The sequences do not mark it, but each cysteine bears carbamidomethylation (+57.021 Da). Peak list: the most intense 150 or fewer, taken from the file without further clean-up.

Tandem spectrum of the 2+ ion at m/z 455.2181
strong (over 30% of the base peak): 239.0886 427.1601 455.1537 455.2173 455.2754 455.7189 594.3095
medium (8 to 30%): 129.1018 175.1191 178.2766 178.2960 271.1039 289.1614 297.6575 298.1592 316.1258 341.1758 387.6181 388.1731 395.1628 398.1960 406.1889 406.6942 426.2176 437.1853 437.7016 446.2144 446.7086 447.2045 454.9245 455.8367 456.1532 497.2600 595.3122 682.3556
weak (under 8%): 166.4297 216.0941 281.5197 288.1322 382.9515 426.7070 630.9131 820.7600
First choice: GGNSPAHGGR - 0.99
Formula: C35H56N16O13
Precursor error: +0.4 ppm
Intensity explained: 42%
Bonds covered: 8 of 9
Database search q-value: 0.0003
Taxon: Mus musculus
Observed mass: 908.422 Da
Residues whose order the peaks leave open: none
Identified fragments:
175.1191	y1
289.1614	y3
426.2176	y4
497.2600	y5
594.3095	y6
297.6575	y6(2+)
341.1758	y7(2+)
398.1960	y8(2+)
426.7070	y9(2+)
316.1258	b4
395.1628	b5-18
288.1322	a4
446.2144	precursor-18(2+)
446.7086	precursor-17(2+)
455.2173	precursor(2+)
298.1592	y6(2+)+i
455.7189	precursor(2+)+i
595.3122	y6+i

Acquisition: The biological source of the sample is Mus musculus. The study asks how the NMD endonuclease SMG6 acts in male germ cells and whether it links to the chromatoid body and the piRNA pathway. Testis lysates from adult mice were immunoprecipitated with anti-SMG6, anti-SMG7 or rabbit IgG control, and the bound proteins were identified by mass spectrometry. Recorded for this sample: material: chromatoid body from testis; genotype: control (Smg6 floxed, Ngn3-Cre negative); extract: DDX4 immunoprecipitation (chromatoid body isolation). The enzyme used for digestion was trypsin. Fragmentation by HCD; spectra measured on LTQ Orbitrap Elite.